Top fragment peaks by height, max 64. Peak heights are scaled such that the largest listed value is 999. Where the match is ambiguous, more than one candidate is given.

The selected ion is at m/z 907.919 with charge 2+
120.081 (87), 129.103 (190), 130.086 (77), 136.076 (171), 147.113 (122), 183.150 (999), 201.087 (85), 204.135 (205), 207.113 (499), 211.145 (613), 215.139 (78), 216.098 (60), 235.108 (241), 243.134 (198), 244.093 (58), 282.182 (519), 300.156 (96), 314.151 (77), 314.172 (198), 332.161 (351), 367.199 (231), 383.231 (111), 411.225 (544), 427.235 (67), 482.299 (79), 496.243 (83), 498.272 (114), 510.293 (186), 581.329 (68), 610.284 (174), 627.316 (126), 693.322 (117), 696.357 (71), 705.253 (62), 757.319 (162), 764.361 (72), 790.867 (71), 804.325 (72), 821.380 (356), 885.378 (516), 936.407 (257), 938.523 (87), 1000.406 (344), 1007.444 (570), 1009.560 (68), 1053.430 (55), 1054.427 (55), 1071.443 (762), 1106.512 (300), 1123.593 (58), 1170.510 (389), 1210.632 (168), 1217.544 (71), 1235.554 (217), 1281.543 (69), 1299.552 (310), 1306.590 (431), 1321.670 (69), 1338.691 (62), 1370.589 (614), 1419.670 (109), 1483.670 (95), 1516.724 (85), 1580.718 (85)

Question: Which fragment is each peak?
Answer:
147.113: y1 +K
204.135: y2 +G
367.199: y3 +Y
496.243: y4 +E
610.284: y5 +N
757.319: y6 +M[+15.9949]
885.378: y8 +GA
1000.406: y9 +D
1071.443: y10 +A
1170.510: y11 +V
1299.552: y12 +E
1370.589: y13 +A
1483.670: y14 +I
1580.718: y15 +P
790.867: y15++
235.108: b2 +SF
332.161: b3 +P
129.103: y1-H2O
130.086: y1-NH3
693.322: y6-CH4SO
764.361: y7-CH4SO
821.380: y8-CH4SO
936.407: y9-CH4SO
1007.444: y10-CH4SO
1053.430: y10-H2O
1106.512: y11-CH4SO
1235.554: y12-CH4SO
1281.543: y12-H2O
1306.590: y13-CH4SO
1419.670: y14-CH4SO
1516.724: y15-CH4SO
314.151: b3-H2O
427.235: b4-H2O
498.272: b5-H2O
627.316: b6-H2O
207.113: a2
183.150: PI-CO internal
201.087: AE internal
211.145: PI internal
216.098: NE-CO internal
244.093: NE internal
282.182: PIA internal
300.156: AEV internal
314.172: IAE internal
411.225: PIAE internal
510.293: PIAEV internal
581.329: PIAEVA internal
120.081: Imm-F
136.076: Imm-Y
1054.427: y10-H2O M+1

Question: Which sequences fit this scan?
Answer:
1) SFPIAEVADGAM[+15.9949]NEYGK (almost certain, 99%)

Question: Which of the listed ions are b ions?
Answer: b2 and b3.

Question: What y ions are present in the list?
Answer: y1, y2, y3, y4, y5, y6, y8, y9, y10, y11, y12, y13, y14 and y15.

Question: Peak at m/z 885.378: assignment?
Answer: m/z 885.378 is assigned as y8, that is, the last 8 residues (GAMNEYGK), charge 1+.